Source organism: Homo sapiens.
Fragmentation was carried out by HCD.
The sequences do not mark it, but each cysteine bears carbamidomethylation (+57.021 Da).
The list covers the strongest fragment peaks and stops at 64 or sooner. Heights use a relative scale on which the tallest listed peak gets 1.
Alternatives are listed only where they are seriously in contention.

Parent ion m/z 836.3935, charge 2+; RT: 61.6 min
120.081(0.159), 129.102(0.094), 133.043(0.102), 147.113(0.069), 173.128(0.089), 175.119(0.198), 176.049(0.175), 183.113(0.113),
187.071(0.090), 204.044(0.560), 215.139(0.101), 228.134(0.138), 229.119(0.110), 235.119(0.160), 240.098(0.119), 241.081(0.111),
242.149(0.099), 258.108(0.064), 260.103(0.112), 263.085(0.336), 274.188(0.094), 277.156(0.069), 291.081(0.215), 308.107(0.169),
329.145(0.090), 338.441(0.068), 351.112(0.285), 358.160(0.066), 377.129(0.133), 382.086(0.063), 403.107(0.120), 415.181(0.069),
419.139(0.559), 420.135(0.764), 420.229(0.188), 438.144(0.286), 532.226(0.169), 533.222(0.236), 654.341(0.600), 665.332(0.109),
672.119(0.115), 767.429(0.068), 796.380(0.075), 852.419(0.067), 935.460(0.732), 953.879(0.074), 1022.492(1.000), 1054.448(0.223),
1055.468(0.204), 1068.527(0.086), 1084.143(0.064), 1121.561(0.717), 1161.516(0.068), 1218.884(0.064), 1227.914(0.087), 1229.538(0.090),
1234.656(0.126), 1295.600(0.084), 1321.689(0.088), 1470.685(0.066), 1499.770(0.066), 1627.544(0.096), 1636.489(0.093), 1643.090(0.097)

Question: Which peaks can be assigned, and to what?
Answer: [(175.119, "y1 +R"), (274.188, "y2 +V"), (935.460, "y8"), (1022.492, "y9 +S"), (1121.561, "y10 +V"), (1234.656, "y11 +L"), (204.044, "b1 +(carb)-C"), (351.112, "b2 +F"), (438.144, "b3 +S"), (420.135, "b3-H2O"), (533.222, "b4-H2O"), (176.049, "a1"), (120.081, "immonium F"), (133.043, "immonium C(cam)")]

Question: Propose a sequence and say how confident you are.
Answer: (carb)-CFSLVSPASYENVR 99%

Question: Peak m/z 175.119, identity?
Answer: That peak, m/z 175.119, is y1: the last residue (R), charge 1+.